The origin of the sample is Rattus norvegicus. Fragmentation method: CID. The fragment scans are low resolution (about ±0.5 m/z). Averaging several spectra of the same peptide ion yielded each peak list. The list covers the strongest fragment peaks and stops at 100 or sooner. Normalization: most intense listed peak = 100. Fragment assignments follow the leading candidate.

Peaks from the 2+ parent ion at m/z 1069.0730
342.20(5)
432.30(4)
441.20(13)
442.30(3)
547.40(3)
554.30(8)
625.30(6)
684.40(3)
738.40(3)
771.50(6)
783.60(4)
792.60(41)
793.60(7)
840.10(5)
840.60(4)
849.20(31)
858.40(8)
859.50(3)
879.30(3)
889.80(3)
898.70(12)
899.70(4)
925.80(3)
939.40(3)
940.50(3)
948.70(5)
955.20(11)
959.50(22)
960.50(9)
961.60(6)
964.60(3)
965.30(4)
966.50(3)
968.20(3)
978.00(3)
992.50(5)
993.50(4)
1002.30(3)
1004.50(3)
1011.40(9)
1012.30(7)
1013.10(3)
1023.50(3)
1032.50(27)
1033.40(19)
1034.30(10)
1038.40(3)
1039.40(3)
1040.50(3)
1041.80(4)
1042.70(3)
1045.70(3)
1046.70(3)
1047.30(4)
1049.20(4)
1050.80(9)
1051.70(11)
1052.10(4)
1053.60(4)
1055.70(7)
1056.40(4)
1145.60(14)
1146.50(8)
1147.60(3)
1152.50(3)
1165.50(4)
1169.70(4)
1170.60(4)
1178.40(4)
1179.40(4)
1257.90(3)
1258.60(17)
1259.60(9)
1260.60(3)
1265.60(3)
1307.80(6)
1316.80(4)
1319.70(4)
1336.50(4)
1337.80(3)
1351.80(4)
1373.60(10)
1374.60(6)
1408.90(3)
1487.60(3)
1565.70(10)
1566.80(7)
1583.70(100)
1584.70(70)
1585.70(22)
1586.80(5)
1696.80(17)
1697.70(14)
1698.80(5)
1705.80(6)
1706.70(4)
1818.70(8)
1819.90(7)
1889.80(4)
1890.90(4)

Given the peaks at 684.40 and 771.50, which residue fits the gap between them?
Difference 87.10, in line with serine (S) (residue mass 87.03).

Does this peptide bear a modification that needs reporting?
No modifications to list.

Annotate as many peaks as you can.
1583.70  y15
1584.70  y15 isotope
792.60  y15++
849.20  y16++
959.50  y9
1696.80  y16
1258.60  y12
1145.60  y11
1697.70  y16 isotope
441.20  b4
898.70  y17++
955.20  y18++
1373.60  y13
1565.70  y15-H2O
960.50  y9 isotope
1259.60  y12 isotope
1011.40  y19++
1818.70  b17
554.30  b5
1146.50  y11 isotope
858.40  y8
771.50  y7
1374.60  y13 isotope
1705.80  b16
342.20  b3
992.50  b9
1056.40  y10-H2O
993.50  b9 isotope
1706.70  b16 isotope
432.30  y4
442.30  b4 isotope
964.60  a9
684.40  y6
859.50  y8 isotope
547.40  y5

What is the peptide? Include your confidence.
DILVLPLDLADTSSHDIATK (prob. 99%)

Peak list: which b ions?
b3, b4, b5, b9, b16 and b17.

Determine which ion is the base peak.
m/z 1583.70 is identified as y15, representing the last 15 residues (PLDLADTSSHDIATK), charge 1+.

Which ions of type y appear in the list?
y4, y5, y6, y7, y8, y9, y11, y12, y13, y15, y16, y17, y18 and y19.